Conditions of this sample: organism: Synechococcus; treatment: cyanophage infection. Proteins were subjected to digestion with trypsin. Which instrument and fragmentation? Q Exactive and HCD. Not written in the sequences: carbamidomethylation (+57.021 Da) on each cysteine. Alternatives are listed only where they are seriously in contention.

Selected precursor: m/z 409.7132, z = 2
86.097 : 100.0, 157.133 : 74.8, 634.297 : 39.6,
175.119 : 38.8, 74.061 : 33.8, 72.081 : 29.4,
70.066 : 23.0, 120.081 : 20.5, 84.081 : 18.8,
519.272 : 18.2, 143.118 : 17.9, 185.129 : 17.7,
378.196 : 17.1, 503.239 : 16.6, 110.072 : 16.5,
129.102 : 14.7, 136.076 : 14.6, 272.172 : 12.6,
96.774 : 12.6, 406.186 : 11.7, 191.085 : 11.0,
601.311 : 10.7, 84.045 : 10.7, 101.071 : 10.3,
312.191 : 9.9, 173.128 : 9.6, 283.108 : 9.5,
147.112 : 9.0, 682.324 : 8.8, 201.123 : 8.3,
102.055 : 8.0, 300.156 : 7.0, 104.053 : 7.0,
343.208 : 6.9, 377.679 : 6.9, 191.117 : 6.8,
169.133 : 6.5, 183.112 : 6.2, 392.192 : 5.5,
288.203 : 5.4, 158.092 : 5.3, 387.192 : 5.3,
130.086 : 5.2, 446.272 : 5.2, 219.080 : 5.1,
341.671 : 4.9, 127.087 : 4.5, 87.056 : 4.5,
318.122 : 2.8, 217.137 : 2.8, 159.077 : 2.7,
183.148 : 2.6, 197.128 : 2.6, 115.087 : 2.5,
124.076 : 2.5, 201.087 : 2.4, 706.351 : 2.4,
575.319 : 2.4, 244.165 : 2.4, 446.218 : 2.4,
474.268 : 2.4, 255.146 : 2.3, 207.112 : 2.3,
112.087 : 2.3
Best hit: AIDLACR
Match confidence: 75%
Lower-ranked matches: none in contention
Measured neutral mass: 817.412 Da
Fragment ions:
175.119	y1
406.186	y3
519.272	y4
634.297	y5
185.129	b2
300.156	b3
158.092	y1-NH3
318.122	y2-NH3
157.133	a2
86.097	immonium L/I
112.087	immonium R-NH3